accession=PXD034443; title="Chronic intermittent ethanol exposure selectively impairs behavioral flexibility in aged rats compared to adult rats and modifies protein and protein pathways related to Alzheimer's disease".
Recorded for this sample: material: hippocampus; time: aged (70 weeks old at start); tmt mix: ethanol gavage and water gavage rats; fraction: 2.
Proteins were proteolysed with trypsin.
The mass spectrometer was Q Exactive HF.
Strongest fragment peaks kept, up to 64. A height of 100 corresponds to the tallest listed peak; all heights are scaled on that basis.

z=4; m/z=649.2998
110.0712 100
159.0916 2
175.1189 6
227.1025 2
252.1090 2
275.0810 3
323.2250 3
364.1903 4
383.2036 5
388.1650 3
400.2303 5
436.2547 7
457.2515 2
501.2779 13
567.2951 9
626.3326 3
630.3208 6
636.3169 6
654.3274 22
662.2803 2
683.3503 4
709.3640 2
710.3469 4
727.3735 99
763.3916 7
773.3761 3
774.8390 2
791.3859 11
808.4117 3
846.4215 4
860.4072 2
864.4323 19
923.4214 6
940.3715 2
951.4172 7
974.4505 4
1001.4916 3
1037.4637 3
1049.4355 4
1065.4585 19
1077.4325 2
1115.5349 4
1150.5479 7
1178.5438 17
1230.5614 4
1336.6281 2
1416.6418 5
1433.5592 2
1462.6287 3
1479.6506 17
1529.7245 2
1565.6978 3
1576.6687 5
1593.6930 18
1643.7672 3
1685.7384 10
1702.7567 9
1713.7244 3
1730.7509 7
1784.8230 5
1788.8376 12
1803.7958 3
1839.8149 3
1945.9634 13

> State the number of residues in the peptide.
18 residues in total.

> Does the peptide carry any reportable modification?
Yes. What should be reported: a TMTpro tag on the N-terminus and carbamidomethylation on C5.

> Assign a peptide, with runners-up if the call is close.
1) [+304.2071]-MMSHC[+57.0215]NLWDNHHPETPQR [confident, 99%]

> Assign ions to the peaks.
m/z 110.0712: immonium H
m/z 159.0916: immonium W
m/z 175.1189: y1
m/z 227.1025: internal-PE
m/z 252.1090: internal-NH
m/z 275.0810: internal-C[+57.0215]N
m/z 364.1903: y6²⁺
m/z 383.2036: y3-NH3
m/z 388.1650: internal-C[+57.0215]NL
m/z 400.2303: y3
m/z 436.2547: b1
m/z 501.2779: y4
m/z 567.2951: b2
m/z 626.3326: a3
m/z 630.3208: y5
m/z 636.3169: b3-H2O
m/z 654.3274: b3
m/z 709.3640: y6-H2O
m/z 710.3469: y6-NH3
m/z 727.3735: y6
m/z 763.3916: a4
m/z 773.3761: b4-H2O
m/z 791.3859: b4
m/z 846.4215: y7-H2O
m/z 864.4323: y7
m/z 923.4214: a5
m/z 951.4172: b5
m/z 1001.4916: y8
m/z 1037.4637: a6
m/z 1065.4585: b6
m/z 1115.5349: y9
m/z 1150.5479: a7
m/z 1178.5438: b7
m/z 1230.5614: y10
m/z 1416.6418: y11
m/z 1462.6287: b9-NH3
m/z 1479.6506: b9
m/z 1529.7245: y12
m/z 1565.6978: a10
m/z 1576.6687: b10-NH3
m/z 1593.6930: b10
m/z 1643.7672: y13
m/z 1702.7567: a11
m/z 1713.7244: b11-NH3
m/z 1730.7509: b11
m/z 1803.7958: y14

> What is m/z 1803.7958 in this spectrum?
The peak at m/z 1803.7958 is assigned to y14, which represents the last 14 residues (CNLWDNHHPETPQR), charge 1+.